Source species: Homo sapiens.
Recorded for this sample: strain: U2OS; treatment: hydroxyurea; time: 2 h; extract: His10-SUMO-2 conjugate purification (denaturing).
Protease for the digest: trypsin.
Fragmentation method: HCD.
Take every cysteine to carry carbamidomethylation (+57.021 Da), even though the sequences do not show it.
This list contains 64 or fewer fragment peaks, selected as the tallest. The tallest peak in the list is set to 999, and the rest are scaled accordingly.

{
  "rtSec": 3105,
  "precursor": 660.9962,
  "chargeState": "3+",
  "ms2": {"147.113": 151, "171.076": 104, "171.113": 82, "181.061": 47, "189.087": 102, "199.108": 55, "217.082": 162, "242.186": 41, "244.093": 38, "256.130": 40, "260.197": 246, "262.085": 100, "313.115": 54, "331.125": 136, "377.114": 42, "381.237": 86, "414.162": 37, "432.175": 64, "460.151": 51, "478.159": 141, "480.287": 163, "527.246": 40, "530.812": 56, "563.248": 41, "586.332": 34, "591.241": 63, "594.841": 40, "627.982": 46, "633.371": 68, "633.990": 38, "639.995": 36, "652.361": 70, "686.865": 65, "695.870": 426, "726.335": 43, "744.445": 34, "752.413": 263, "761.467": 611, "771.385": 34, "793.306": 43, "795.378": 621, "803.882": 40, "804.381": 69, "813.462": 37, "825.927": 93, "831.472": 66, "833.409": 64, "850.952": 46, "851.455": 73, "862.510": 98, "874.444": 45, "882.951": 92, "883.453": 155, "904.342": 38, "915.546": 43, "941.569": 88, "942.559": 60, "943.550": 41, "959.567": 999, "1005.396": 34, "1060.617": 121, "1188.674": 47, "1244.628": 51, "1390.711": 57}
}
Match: TDNM(ox)LSDQTPTPTRFLK
Posterior probability: 99%
Close rivals: n/a
Modifications: oxidation on M4; Mass error: +2.3 ppm; Explained intensity: 75%; Protein: Cyclic AMP-responsive element-binding protein 5 (CREB5, Q02930); Location: 51-67; Organism: Homo sapiens; Precursor neutral mass: 1979.967 Da
Peaks accounted for: 147.113 -> y1, 171.113 -> TP-CO internal, 189.087 -> a2, 199.108 -> TP internal, 217.082 -> b2, 242.186 -> y2-H2O, 244.093 -> DQ internal, 260.197 -> y2, 262.085 -> NM(ox) internal, 313.115 -> b3-H2O, 331.125 -> b3, 377.114 -> DNM(ox) internal, 381.237 -> y6++, 414.162 -> b4-CH4SO, 432.175 -> SDQT internal, 460.151 -> b4-H2O, 478.159 -> b4, 480.287 -> y8++, 527.246 -> b5-CH4SO, 530.812 -> y9++, 563.248 -> a5, 586.332 -> y10-NH3++, 591.241 -> b5, 594.841 -> y10++, 686.865 -> y12-H2O++, 695.870 -> y12++, 744.445 -> y6-NH3, 752.413 -> y13++, 761.467 -> y6, 793.306 -> b7, 825.927 -> y14++, 850.952 -> y15-CH4SO++, 851.455 -> y15-CH4SO++ isotope, 862.510 -> y7, 874.444 -> y15-NH3++, 882.951 -> y15++, 883.453 -> y15++ isotope, 904.342 -> b8-NH3, 959.567 -> y8, 1060.617 -> y9, 1188.674 -> y10